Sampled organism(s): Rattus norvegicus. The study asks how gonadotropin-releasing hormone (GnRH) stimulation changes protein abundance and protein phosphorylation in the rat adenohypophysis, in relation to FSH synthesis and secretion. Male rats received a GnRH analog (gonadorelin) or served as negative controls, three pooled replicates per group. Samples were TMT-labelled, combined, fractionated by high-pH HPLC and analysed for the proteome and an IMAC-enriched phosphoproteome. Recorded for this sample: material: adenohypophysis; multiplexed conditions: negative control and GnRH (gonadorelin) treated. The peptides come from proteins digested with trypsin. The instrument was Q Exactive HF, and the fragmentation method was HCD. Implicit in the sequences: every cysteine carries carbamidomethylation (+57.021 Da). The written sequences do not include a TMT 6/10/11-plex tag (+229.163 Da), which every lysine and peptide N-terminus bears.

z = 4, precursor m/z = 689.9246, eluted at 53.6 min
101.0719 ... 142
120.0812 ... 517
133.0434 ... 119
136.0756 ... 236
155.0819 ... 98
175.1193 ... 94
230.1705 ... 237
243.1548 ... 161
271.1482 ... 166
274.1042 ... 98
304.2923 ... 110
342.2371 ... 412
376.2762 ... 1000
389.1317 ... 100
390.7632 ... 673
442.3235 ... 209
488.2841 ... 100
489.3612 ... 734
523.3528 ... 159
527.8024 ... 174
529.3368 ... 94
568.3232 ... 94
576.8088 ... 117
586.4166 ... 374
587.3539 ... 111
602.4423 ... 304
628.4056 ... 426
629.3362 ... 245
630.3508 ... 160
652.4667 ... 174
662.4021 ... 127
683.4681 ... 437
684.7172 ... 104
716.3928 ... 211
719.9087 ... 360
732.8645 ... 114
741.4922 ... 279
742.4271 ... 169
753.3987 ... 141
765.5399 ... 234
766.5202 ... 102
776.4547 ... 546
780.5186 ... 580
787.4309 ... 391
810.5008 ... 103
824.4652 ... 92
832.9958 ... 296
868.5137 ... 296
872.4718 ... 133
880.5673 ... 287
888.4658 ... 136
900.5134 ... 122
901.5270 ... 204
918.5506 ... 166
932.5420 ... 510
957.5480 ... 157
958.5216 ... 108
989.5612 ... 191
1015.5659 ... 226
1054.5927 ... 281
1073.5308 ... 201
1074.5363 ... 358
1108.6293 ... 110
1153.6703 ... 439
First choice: TLVAVERPLDDIIAQLPPPIK - 99%
PTMs: only the fixed ones; Elemental formula: C122[13C]8H220N28[15N]2O34; Calculated mass: 2755.6617 Da; Explained intensity: 42%; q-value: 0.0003; Neutral mass: 2755.669 Da; Order not shown by the fragments: T1-D10
Explained peaks:
101.0719 ... 142 <imm. Q>
120.0812 ... 517 <n/a>
133.0434 ... 119 <n/a>
136.0756 ... 236 <n/a>
155.0819 ... 98 <n/a>
175.1193 ... 94 <n/a>
230.1705 ... 237 <intact tag>
243.1548 ... 161 <n/a>
271.1482 ... 166 <n/a>
274.1042 ... 98 <n/a>
304.2923 ... 110 <n/a>
342.2371 ... 412 <y4 2+>
376.2762 ... 1000 <y1>
389.1317 ... 100 <n/a>
390.7632 ... 673 <y5 2+>
442.3235 ... 209 <n/a>
488.2841 ... 100 <n/a>
489.3612 ... 734 <y2>
523.3528 ... 159 <n/a>
527.8024 ... 174 <n/a>
529.3368 ... 94 <n/a>
568.3232 ... 94 <n/a>
576.8088 ... 117 <n/a>
586.4166 ... 374 <y3>
587.3539 ... 111 <n/a>
602.4423 ... 304 <n/a>
628.4056 ... 426 <n/a>
629.3362 ... 245 <n/a>
630.3508 ... 160 <n/a>
652.4667 ... 174 <n/a>
662.4021 ... 127 <b10 2+>
683.4681 ... 437 <y4>
684.7172 ... 104 <n/a>
716.3928 ... 211 <n/a>
719.9087 ... 360 <b11 2+>
732.8645 ... 114 <n/a>
741.4922 ... 279 <n/a>
742.4271 ... 169 <n/a>
753.3987 ... 141 <n/a>
765.5399 ... 234 <n/a>
766.5202 ... 102 <n/a>
776.4547 ... 546 <b12 2+>
780.5186 ... 580 <y5>
787.4309 ... 391 <n/a>
810.5008 ... 103 <n/a>
824.4652 ... 92 <n/a>
832.9958 ... 296 <b13 2+>
868.5137 ... 296 <b14 2+>
872.4718 ... 133 <n/a>
880.5673 ... 287 <n/a>
888.4658 ... 136 <n/a>
900.5134 ... 122 <n/a>
901.5270 ... 204 <n/a>
918.5506 ... 166 <n/a>
932.5420 ... 510 <b15 2+>
957.5480 ... 157 <n/a>
958.5216 ... 108 <n/a>
989.5612 ... 191 <n/a>
1015.5659 ... 226 <n/a>
1054.5927 ... 281 <n/a>
1073.5308 ... 201 <n/a>
1074.5363 ... 358 <n/a>
1108.6293 ... 110 <n/a>
1153.6703 ... 439 <n/a>